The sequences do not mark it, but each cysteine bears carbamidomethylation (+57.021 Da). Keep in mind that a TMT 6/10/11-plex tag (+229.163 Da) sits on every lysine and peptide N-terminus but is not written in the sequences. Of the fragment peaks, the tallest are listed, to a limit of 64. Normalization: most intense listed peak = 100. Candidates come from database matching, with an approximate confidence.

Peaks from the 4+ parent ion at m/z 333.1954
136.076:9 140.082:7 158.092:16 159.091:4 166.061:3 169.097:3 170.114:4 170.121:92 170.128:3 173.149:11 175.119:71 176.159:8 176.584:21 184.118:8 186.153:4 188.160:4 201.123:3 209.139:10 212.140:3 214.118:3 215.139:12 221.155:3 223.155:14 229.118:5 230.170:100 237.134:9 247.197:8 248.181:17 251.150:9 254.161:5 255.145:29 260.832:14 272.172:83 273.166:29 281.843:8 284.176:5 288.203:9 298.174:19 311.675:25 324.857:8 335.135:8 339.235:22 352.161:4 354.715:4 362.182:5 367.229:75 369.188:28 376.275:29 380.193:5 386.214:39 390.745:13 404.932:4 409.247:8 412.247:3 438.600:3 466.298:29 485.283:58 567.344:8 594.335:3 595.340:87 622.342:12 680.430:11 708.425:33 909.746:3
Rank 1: HVELHVNPR
Posterior probability: 0.99
Elemental formula: C56[13C]4H97N18[15N]O15 | Theoretical neutral mass: 1328.7516 Da | Precursor error: +0.7 ppm | Backbone bonds with an ion: 8 of 8 | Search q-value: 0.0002 | Species: Homo sapiens | Observed mass: 1328.752 Da | Stretches of unproven order: none
Fragment ions: y(1)+ at 175.119, y(2)+ at 272.172, y(3)+ at 386.214, y(4)+ at 485.283, y(5)+ at 622.342, y(5)++ at 311.675, b(1)+ at 367.229, b(1)++ at 184.118, b(2)+ at 466.298, b(3)+ at 595.340, b(3)++ at 298.174, b(4)+ at 708.425, b(4)++ at 354.715, y(1)-NH3+ at 158.092, y(2)-H2O+ at 254.161, y(2)-NH3+ at 255.145, y(3)-NH3+ at 369.188, a(1)+ at 339.235, a(3)+ at 567.344, a(4)+ at 680.430, VE-CO internal at 201.123, HV-CO internal at 209.139, VN internal at 214.118, LH-CO internal at 223.155, VE internal at 229.118, HV internal at 237.134, LH internal at 251.150, ELH-H2O internal at 362.182, ELH internal at 380.193, tag ion at 230.170

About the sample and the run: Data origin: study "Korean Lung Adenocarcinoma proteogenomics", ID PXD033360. Material from Homo sapiens was analysed. Conditions of this sample: material: lung tissue; clinical group: never-smoker lung adenocarcinoma without EGFR or ALK alteration; extract: tryptic peptides, high-pH reversed-phase fraction, global proteome; fraction: 13. The protease used was trypsin. Fragment spectra were generated by HCD and measured on Q Exactive.